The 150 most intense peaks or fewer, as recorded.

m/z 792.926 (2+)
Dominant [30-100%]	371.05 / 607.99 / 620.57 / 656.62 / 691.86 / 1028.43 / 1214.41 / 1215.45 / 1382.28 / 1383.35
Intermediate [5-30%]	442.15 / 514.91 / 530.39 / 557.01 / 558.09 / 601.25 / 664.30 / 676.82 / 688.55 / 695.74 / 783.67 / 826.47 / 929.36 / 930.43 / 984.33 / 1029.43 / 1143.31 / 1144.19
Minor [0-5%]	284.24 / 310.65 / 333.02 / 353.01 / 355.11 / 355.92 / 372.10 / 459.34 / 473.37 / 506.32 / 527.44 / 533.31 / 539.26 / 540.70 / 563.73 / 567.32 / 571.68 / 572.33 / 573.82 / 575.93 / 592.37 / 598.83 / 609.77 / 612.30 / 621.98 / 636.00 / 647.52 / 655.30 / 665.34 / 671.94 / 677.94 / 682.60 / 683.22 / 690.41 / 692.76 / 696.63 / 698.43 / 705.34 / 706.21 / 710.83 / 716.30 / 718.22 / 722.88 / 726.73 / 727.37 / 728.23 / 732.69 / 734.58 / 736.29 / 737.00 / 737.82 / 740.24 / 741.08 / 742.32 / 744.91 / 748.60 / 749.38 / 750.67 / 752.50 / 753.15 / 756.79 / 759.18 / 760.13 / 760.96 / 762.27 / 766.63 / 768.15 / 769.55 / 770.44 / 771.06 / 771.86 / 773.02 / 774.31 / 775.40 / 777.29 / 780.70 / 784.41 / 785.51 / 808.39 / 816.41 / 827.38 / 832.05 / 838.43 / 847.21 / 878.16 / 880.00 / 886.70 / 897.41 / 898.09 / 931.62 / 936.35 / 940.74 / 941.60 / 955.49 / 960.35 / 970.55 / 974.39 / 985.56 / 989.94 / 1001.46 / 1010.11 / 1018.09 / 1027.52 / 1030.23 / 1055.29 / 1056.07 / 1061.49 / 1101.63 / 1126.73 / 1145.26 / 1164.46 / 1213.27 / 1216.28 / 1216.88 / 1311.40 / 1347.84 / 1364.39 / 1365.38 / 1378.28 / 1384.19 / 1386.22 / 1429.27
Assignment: [+229.1629]-QTAASAGLVDAPAPS
Chance of being right: 0.99
Mods: a TMT 6/10/11-plex tag on the N-terminus
Formula: C65[13C]4H114N17[15N]O24
Intensity explained: 44%
Protein: Synapsin-2 (Syn2, Q64332)
Protein positions: 94-108
Protein's organism: Mus musculus
Termini: one end was not made by the enzyme
Order not shown by the fragments: Q1-A3, S5-A6, G7-L8, A13-S15
Explained peaks: 371.05 is y4+; 372.10 is y4+ iso1; 442.15 is y5+ or b2-NH3+; 557.01 is y6+; 558.09 is y6+ iso1; 601.25 is b4+; 759.18 is b6+; 760.13 is b6+ iso1; 783.67 is p-H2O++; 826.47 is y9+; 827.38 is y9+ iso1; 929.36 is b8+; 930.43 is b8+ iso1; 984.33 is y11+; 1028.43 is b9+; 1029.43 is b9+ iso1; 1055.29 is y12+; 1143.31 is b10+; 1144.19 is b10+ iso1; 1214.41 is b11+; 1215.45 is b11+ iso1; 1311.40 is b12+

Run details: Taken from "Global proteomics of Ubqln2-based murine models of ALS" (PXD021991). Species listed for the study: Homo sapiens and Mus musculus. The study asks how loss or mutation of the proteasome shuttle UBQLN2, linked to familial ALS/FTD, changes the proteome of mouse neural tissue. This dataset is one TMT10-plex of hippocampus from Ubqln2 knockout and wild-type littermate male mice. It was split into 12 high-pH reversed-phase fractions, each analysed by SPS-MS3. Recorded for this sample: material: hippocampus; tmt channels: Ubqln2 knockout and wild type littermates mixed; method: TMT10-plex SPS-MS3, Orbitrap Fusion; fraction: 9. Peptides were produced with trypsin as the protease. Note that fragmentation was by CID. Fragment tolerance: 0.5 m/z.